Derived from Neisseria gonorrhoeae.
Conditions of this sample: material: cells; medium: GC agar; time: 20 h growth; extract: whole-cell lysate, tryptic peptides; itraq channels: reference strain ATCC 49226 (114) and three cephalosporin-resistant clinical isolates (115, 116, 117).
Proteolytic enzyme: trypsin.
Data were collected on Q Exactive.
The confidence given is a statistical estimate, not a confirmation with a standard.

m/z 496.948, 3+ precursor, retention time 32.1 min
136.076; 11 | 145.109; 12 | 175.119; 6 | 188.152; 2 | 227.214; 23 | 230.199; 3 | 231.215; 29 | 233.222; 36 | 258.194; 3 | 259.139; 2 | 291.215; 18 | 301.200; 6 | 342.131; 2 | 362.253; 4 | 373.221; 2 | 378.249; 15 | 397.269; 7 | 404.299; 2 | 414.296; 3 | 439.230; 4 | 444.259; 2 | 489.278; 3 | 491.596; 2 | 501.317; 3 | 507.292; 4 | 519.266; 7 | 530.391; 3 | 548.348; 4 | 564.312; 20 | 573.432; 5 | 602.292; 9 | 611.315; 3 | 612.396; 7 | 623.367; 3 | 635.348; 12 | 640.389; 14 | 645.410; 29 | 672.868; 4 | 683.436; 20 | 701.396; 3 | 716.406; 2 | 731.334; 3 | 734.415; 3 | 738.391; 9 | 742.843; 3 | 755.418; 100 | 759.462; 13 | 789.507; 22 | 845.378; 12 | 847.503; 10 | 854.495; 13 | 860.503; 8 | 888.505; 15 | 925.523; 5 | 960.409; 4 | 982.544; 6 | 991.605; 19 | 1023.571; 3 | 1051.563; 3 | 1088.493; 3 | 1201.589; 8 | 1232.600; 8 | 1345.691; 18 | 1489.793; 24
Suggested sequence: (+144.10)-LRPEDVAGESK(+144.10)
Est. probability: 0.99
Molecular formula: C58[13C]6H109N17[15N]2O21
Bonds covered: 9 of 10
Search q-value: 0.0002
From protein: Arginine--tRNA ligase (argS, Q5F835)
Protein's organism: Neisseria gonorrhoeae
Observed mass: 1487.822 Da
Order not shown by the fragments: P3-E4
Assignments:
y1: 291.22
y2: 378.25
y3: 507.29
y4: 564.31
y5: 635.35
y6: 734.42
b1: 258.19
b2: 414.30
b4: 640.39
b5: 755.42
b6: 854.50
b7: 925.52
b8: 982.54
y3-H2O: 489.28
y6-H2O: 716.41
b2-NH3: 397.27
b4-NH3: 623.37
b5-NH3: 738.39
a1: 230.20
a4: 612.40
internal-PED: 342.13
intact tag: 145.11
Likely co-fragmented peptide: (+144.10)-LK(+144.10)DNEYYTR (3+, m/z 497.27): y1 175.12, y3 439.23, b2 530.39, y4 602.29, y5 731.33, b4 759.46, y6 845.38, b5 888.51, y7 960.41, b6 1051.56, y8 1232.60